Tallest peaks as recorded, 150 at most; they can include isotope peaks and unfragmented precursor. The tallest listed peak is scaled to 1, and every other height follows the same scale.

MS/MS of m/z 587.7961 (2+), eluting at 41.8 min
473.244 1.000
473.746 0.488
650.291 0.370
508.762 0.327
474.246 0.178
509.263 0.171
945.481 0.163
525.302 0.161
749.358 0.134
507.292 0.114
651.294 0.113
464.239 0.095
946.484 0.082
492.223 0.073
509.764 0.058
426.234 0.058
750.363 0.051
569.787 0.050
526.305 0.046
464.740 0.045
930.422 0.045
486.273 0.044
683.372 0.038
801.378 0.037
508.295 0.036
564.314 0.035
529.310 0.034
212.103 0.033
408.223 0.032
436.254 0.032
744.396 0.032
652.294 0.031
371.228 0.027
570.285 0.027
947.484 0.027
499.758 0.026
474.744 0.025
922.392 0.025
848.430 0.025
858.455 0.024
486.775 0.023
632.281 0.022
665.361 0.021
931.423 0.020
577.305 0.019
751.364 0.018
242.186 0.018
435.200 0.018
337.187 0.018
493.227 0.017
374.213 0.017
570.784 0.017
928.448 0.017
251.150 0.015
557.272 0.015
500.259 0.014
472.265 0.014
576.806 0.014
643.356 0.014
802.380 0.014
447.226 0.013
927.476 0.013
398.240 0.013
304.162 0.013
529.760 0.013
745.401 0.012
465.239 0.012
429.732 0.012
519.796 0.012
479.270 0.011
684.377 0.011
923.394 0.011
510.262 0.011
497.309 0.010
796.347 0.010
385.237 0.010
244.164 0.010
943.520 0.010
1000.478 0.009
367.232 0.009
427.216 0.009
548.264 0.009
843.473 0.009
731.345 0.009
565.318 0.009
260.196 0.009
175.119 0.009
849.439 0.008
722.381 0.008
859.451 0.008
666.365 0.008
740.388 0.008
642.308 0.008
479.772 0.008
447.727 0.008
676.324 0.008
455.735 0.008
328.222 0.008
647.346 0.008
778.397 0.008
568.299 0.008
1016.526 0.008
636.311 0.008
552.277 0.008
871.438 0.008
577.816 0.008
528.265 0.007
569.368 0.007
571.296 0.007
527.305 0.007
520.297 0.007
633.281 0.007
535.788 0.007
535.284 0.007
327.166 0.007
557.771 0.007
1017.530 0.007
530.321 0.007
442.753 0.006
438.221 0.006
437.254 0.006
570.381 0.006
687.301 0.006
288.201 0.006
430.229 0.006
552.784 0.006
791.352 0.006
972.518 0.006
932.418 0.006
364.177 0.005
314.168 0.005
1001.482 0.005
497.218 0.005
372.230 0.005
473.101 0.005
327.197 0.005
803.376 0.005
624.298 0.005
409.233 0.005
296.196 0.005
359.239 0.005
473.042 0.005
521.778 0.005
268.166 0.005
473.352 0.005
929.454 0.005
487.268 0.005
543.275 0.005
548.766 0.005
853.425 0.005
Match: ASAPVVGTGMER
Match probability: 99%
PTMs: none
Formula: C48H83N15O17S
Precursor error: -3.0 ppm
Intensity explained: 81%
Bond coverage: 10 of 11
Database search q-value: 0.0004
Observed mass: 1173.578 Da
Stretches of unproven order: G7-T8
Annotated peaks: 473.244 = y9^2, 473.746 = y9^2 13C, 650.291 = y6, 508.762 = y10^2, 474.246 = y9^2 13C2, 509.263 = y10^2 13C, 945.481 = y9, 525.302 = b6, 749.358 = y7, 507.292 = b6-H2O, 651.294 = y6 13C, 464.239 = y9-H2O^2, 946.484 = y9 13C, 492.223 = y4, 509.764 = y10^2 13C2, 426.234 = b5, 750.363 = y7 13C, 526.305 = b6 13C, 464.740 = y9-H2O^2 13C, 683.372 = b8, 508.295 = b6-H2O 13C, 564.314 = b7-H2O, 212.103 = b3-H2O, 408.223 = b5-H2O, 652.294 = y6 13C2, 947.484 = y9 13C2, 499.758 = y10-H2O^2, 474.744 = y9^2 13C3, 848.430 = y8, 632.281 = y6-H2O, 665.361 = b8-H2O, 751.364 = y7 13C2, 435.200 = y3, 493.227 = y4 13C, 928.448 = y9-NH3, 500.259 = y10-H2O^2 13C, 927.476 = y9-H2O, 398.240 = a5, 304.162 = y2, 465.239 = y9-H2O^2 13C2, 684.377 = b8 13C, 510.262 = y10^2 13C3, 497.309 = a6, 1000.478 = b11, 367.232 = int. APVV, 731.345 = y7-H2O, 565.318 = b7-H2O 13C, 175.119 = y1, 849.439 = y8 13C, 722.381 = b9-H2O, 666.365 = b8-H2O 13C, 740.388 = b9, 1016.526 = y10, 552.277 = y11^2, 871.438 = b10, 527.305 = b6 13C2, 633.281 = y6-H2O 13C, 327.166 = b4, 1017.530 = y10 13C, 1001.482 = b11 13C, 296.196 = int. PVV, 268.166 = int. APV, 929.454 = y9-NH3 13C, 543.275 = y11-H2O^2, 853.425 = b10-H2O

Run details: Proteins were digested with trypsin. Acquisition details: instrument LTQ Orbitrap Velos, fragmentation CID.